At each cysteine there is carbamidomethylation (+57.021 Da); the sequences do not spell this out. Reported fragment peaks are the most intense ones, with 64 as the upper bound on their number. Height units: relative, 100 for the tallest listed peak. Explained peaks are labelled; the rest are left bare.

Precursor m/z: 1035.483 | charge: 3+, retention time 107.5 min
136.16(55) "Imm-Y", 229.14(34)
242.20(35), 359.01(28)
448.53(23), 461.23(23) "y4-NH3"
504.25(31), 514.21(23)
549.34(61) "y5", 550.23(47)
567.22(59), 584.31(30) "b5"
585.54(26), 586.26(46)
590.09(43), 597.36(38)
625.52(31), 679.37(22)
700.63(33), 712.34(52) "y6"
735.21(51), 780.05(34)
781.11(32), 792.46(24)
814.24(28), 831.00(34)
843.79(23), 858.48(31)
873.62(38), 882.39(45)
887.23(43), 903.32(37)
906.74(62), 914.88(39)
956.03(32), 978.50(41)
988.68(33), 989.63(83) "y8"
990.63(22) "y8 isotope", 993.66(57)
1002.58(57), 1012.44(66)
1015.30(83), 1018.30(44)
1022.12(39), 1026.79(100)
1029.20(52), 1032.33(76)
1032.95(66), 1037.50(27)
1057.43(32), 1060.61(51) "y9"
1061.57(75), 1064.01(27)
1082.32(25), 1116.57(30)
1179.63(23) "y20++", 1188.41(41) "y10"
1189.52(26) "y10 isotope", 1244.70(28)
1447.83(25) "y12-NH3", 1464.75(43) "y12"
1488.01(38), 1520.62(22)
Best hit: LNENLYDDYAGMIQYLQANYYATTTR
Est. probability: 0.90
Elemental formula: C138H202N34O46S | Calculated mass: 3103.4233 Da | Explained intensity: 20% | Neutral mass: 3103.427 Da | Order not shown by the fragments: L1-L5, D7-Q14, Y15-L16, N19-Y20, A22-R26

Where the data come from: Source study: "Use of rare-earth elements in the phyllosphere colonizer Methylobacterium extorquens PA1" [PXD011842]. Species of origin: Methylorubrum extorquens PA1. Protease: trypsin. Acquisition: HCD on Orbitrap Fusion. Fragments were measured at unit resolution, so match them within 0.5 m/z.